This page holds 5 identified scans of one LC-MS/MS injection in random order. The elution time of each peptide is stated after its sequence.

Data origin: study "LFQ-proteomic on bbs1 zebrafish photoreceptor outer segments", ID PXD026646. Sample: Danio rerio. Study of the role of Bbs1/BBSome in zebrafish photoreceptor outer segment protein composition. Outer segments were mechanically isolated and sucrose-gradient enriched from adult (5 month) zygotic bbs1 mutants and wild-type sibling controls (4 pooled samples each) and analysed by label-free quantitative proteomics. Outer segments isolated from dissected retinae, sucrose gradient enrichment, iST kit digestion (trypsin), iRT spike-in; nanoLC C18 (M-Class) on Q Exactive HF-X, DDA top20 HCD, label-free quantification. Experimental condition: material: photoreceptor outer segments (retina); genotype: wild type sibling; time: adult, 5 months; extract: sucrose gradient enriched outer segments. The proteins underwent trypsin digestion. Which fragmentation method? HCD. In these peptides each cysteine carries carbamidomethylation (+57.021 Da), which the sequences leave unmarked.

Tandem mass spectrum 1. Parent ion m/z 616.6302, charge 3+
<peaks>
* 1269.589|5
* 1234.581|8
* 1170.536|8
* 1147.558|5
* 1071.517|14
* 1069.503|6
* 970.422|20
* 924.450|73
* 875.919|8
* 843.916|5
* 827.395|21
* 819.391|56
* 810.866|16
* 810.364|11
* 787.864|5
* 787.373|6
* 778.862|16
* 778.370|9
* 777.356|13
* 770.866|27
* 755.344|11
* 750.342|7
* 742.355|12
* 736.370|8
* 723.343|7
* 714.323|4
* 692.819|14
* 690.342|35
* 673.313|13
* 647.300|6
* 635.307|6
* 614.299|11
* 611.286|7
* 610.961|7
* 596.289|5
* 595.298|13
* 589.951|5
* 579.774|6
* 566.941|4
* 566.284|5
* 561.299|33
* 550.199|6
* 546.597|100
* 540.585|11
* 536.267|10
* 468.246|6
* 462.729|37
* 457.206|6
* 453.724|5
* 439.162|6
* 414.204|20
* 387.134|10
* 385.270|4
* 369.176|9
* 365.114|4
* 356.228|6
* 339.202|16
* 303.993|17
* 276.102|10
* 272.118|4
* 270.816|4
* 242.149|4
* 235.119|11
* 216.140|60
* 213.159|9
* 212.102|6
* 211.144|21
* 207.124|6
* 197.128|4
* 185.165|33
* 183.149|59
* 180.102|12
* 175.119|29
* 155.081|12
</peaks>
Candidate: PLQM[Oxidation]QYFPHEGTIDR, probability 99%
Annotated peaks: 175.119 y1 +R, 561.299 y5, 690.342 y6 +E, 827.395 y7 +H, 414.204 y7 2+, 924.450 y8 +P, 462.729 y8 2+, 1071.517 y9 +F, 536.267 y9 2+, 1234.581 y10 +Y, 755.344 y12 2+ +M[Oxidation]Q, 875.919 y14 2+ +LQ, 211.144 b2 +PL, 339.202 b3 +Q, 614.299 b5 +M[Oxidation]Q, 777.356 b6 +Y, 579.774 b9 2+ +FPH, 673.313 y6-NH3, 810.364 y7-NH3, 453.724 y8-H2O 2+, 723.343 y12-CH4SO 2+, 810.866 y13-NH3 2+, 843.916 y14-CH4SO 2+, 596.289 b5-H2O, 1269.589 b10-H2O, 714.323 b12-H2O 2+, 770.866 b13-H2O 2+, 183.149 a2, 595.298 precursor-CH4SO 3+, 610.961 precursor-NH3 3+, 207.124 internal PH-CO, 235.119 internal PH, 242.149 internal LQ, 276.102 internal QM[Oxidation], 439.162 internal M[Oxidation]QY
Elution time: 51.2 minutes

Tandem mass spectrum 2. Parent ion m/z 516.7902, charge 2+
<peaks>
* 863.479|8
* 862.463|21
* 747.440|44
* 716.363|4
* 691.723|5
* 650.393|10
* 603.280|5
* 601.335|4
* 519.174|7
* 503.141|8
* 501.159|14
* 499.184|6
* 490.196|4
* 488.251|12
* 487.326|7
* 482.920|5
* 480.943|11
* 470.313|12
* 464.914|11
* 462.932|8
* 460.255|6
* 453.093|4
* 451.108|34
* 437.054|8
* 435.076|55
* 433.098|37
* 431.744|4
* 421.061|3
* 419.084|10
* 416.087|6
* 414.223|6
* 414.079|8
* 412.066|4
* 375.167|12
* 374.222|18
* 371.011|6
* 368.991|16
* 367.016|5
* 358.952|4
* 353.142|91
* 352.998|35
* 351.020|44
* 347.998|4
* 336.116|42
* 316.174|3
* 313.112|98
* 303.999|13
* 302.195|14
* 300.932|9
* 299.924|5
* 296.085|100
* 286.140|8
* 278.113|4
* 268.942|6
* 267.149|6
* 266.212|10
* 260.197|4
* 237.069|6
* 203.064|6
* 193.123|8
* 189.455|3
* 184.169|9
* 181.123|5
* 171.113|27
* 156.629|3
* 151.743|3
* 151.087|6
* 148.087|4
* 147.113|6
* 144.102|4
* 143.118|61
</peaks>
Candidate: GLDPYNILK, probability 99%
Annotated peaks: 147.113 y1 +K, 260.197 y2 +L, 487.326 y4 +NI, 650.393 y5 +Y, 747.440 y6 +P, 374.222 y6 2+, 862.463 y7 +D, 431.744 y7 2+, 171.113 b2 +GL, 286.140 b3 +D, 143.118 a2
Elution time: 75.7 minutes

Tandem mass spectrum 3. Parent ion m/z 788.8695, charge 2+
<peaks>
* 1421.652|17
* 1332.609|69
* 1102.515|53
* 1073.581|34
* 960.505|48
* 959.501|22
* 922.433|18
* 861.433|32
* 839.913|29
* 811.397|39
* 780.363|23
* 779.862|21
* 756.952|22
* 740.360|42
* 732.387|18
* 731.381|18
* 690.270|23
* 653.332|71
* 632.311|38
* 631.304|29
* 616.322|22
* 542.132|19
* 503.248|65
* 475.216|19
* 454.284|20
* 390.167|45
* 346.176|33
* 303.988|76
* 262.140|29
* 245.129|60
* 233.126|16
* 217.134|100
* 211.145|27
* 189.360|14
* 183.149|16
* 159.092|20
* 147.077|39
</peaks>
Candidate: PFTEYQASPFFDK, probability 99%
Annotated peaks: 262.140 y2 +DK, 653.332 y5 +PFF, 740.360 y6 +S, 811.397 y7 +A, 1102.515 y9 +YQ, 1332.609 y11 +TE, 245.129 b2 +PF, 346.176 b3 +T, 475.216 b4 +E, 922.433 y8-NH3, 217.134 a2, 779.862 precursor-H2O 2+, 780.363 precursor-NH3 2+
Elution time: 76.3 minutes

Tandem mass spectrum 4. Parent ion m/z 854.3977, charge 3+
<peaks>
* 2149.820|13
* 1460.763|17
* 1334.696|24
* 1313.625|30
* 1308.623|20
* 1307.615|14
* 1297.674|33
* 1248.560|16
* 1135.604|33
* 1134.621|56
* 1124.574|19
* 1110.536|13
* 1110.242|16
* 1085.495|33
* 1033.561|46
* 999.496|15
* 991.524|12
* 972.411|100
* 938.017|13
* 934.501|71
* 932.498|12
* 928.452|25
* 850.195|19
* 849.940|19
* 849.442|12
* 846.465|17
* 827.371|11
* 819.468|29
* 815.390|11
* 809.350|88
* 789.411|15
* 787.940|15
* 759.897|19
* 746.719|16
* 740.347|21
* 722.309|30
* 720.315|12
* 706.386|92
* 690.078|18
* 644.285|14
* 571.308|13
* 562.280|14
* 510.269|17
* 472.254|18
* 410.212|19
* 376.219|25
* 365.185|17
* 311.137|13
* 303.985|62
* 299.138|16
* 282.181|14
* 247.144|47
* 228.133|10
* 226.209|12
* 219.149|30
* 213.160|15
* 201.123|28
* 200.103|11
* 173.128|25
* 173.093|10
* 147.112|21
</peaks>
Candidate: LNSAEEILEQADYLYSCGETQK, probability 99%
Annotated peaks: 147.112 y1 +K, 376.219 y3 +TQ, 562.280 y5 +GE, 722.309 y6 +C, 809.350 y7 +S, 972.411 y8 +Y, 1085.495 y9 +L, 1248.560 y10 +Y, 228.133 b2 +LN, 644.285 b6, 999.496 b9 +ILE, 1313.625 b12 +QAD, 740.347 b7-NH3, 1110.536 b10-NH3
Elution time: 97.4 minutes

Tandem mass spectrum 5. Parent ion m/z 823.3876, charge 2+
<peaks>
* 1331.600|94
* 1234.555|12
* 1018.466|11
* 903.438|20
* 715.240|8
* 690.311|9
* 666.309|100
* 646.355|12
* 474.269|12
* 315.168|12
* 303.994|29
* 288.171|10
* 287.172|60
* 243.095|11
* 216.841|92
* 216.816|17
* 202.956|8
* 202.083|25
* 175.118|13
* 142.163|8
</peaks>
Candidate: SGGIPTDDEQATGLER, probability 99%
Annotated peaks: 175.118 y1 +R, 474.269 y4 +GLE, 646.355 y6 +AT, 903.438 y8 +EQ, 1018.466 y9 +D, 1234.555 y11 +TD, 1331.600 y12 +P, 666.309 y12 2+, 202.083 b3 +SGG, 315.168 b4 +I, 287.172 a4
Elution time: 40.4 minutes